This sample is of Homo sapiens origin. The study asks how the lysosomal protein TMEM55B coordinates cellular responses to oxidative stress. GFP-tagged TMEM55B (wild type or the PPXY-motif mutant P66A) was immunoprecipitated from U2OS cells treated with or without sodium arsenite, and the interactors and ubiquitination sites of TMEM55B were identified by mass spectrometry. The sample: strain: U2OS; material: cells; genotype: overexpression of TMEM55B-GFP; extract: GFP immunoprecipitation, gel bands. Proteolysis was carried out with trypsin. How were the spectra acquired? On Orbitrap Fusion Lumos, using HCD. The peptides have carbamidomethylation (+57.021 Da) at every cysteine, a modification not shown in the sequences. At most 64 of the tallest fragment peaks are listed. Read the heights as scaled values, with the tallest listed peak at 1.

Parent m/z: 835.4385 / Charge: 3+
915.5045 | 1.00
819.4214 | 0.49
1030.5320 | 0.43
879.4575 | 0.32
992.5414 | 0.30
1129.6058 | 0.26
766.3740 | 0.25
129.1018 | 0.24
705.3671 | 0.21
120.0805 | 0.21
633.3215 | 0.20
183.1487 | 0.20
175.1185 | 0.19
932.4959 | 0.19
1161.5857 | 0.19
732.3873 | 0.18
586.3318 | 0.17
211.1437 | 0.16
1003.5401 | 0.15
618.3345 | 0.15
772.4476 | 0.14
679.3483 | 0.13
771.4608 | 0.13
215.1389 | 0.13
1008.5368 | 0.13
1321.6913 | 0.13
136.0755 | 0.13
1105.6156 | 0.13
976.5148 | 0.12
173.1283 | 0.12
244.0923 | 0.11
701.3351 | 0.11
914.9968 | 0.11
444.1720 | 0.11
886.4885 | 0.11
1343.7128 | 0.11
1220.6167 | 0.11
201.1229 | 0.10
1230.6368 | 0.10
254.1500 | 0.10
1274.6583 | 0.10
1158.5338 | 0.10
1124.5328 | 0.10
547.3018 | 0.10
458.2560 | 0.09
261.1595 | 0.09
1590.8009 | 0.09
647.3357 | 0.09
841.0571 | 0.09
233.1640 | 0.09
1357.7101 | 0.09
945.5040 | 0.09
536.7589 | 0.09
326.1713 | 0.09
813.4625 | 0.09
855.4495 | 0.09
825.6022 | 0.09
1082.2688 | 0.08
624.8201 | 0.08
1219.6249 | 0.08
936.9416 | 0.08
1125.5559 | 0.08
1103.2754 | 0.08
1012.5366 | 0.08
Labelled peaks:
ion	m/z
y1	175.12
internal-DPL	326.17
y8++	458.26
y4	547.30
y5	618.33
b12-H2O++	679.35
y6	705.37
b7	771.46
y8	915.50
y9	1030.53
y10	1129.61
b10	1161.59
y11	1230.64
b11	1274.66
y12	1343.71
b12-H2O	1357.71
Leading candidate: KELLSSLTECLTVDPLSASVWR (fairly confident, 90%)
Elemental formula: C110H182N28O36S | Calculated mass: 2503.2992 Da | Share of listed intensity explained: 34% | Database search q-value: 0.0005 | Protein: Transmembrane protein 214 (TMEM214, Q6NUQ4) | Protein positions: 383-404 | Species: Homo sapiens | Residues the ladder does not order: K1-L7, T8-C10, P15-L16, S19-W21